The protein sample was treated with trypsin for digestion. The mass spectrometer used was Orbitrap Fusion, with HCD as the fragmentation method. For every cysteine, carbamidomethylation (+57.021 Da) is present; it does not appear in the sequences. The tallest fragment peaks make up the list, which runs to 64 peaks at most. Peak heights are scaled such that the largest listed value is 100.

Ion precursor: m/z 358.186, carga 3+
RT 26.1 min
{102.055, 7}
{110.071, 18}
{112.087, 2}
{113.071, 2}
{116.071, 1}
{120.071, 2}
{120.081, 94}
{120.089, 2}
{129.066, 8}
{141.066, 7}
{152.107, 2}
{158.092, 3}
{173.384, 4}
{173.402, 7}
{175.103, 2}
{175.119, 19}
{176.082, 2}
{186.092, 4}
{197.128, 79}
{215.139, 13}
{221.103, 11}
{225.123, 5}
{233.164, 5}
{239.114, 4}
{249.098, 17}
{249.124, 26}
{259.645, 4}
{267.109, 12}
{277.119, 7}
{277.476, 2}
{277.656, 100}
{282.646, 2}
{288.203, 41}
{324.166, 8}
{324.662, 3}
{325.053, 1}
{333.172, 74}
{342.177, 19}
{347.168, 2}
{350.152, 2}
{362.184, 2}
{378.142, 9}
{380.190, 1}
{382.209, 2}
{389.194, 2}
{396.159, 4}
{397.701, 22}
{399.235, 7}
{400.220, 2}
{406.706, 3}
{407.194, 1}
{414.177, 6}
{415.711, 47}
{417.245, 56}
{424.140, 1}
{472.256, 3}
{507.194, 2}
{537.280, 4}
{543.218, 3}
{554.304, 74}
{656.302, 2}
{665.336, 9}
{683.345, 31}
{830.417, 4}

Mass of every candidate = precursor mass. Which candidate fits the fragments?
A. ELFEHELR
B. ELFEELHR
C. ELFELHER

Pick A, ELFEHELR.

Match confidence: confident, 99%
Interpreted peaks: y4^2+ (277.656), imm. F (120.081), y5-H2O^2+ (333.172), y4 (554.304), y3 (417.245), y6^2+ (415.711), y2 (288.203), y5 (683.345), FE-CO internal (249.124), y1 (175.119), y5^2+ (342.177), imm. H (110.071), EH-H2O internal (249.098), a2 (215.139), EH internal (267.109), y5-H2O (665.336), FE internal (277.119), a1 (102.055), y3-H2O (399.235), FEH internal (414.177), b2-H2O (225.123), y6 (830.417), EH-CO internal (239.114), y4-NH3 (537.280), y1-NH3 (158.092), FEHE internal (543.218), y7^2+ (472.256), y6-H2O^2+ (406.706), HEL-H2O internal (362.184), y3-NH3 (400.220), y6^3+ (277.476), b5 (656.302), imm. R-NH3 (112.087), HEL internal (380.190), y6-NH3^2+ (407.194)